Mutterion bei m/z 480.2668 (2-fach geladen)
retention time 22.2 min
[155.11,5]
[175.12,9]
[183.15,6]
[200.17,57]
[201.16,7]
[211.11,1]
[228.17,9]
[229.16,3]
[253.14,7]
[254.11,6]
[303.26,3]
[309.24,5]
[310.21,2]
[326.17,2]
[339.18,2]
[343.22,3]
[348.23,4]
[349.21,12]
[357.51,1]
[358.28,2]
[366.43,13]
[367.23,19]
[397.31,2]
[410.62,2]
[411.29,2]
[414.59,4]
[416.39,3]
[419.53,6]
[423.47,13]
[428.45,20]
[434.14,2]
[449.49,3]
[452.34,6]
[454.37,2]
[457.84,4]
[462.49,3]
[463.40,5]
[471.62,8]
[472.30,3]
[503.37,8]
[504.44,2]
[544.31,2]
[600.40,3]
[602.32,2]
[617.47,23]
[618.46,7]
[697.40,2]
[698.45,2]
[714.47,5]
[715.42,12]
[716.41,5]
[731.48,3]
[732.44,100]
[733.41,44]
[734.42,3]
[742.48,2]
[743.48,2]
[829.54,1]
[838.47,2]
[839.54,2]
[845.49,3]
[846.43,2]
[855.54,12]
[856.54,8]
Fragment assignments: 175.12 (y1); 200.17 (a2); 228.17 (b2); 303.26 (y2); 309.24 (y5^2); 343.22 (b3); 416.39 (y3); 423.47 (y7^2); 503.37 (y4); 504.44 (y4 13C); 544.31 (b5); 600.40 (y5-17); 617.47 (y5); 618.46 (y5 13C); 714.47 (y6-18); 715.42 (y6-17); 716.41 (y6-17 13C); 732.44 (y6); 733.41 (y6 13C); 845.49 (y7); 846.43 (y7 13C)
Candidates: {"NIDNSIKR": 0.99}
Modifications: none | Chemical formula: C39H70N14O14 | Monoisotopic mass: 958.5196 Da | Intensity explained: 61% | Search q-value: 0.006 | Precursor neutral mass: 958.519 Da

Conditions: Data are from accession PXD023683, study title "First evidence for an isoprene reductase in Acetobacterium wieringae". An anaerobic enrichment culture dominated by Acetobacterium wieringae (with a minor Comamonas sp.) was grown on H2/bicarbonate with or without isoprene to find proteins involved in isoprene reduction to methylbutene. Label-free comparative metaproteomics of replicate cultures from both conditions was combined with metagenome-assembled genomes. The digestion used trypsin. Instrument: Orbitrap Fusion Lumos; fragmentation: HCD. Fragment masses are of low resolution, good to about 0.5 m/z.